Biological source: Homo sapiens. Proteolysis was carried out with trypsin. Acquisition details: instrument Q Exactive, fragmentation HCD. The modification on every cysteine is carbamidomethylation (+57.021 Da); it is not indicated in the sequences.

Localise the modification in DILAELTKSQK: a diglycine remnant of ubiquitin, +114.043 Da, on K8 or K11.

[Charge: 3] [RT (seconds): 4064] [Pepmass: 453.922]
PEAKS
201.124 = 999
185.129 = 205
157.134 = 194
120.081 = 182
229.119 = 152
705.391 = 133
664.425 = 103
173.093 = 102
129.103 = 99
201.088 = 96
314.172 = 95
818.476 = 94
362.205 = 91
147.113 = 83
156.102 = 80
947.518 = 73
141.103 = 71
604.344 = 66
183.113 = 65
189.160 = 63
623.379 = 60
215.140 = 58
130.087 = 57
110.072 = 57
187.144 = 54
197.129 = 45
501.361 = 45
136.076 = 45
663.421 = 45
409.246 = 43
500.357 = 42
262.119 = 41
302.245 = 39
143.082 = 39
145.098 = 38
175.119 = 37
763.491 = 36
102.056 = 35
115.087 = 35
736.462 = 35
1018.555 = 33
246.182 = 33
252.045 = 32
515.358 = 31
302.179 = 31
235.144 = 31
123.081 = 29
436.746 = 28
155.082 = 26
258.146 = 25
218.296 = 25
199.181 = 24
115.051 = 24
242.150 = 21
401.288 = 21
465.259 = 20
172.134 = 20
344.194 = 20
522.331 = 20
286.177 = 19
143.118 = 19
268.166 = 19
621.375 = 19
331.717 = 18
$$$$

The site that agrees with y1+ at 147.113 and y3+ at 362.205 is K8 and not K11. It sits on K8: DILAELTK[+114.0429]SQK.

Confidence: 0.99
Peak annotations: 102.056 immonium E; 129.103 y1-H2O+; 130.087 y1-NH3+; 147.113 y1+; 157.134 int LA-CO; 173.093 y3-NH3++; 185.129 int LA; 187.144 int LT-CO; 197.129 int LT-H2O; 201.088 int AE; 201.124 a2+; 215.140 int LT; 229.119 b2+; 258.146 y2-NH3+; 314.172 int LAE; 344.194 y3-H2O+; 362.205 y3+; 465.259 y7-H2O++; 604.344 y4+; 705.391 y5+; 818.476 y6+; 947.518 y7+; 1018.555 y8+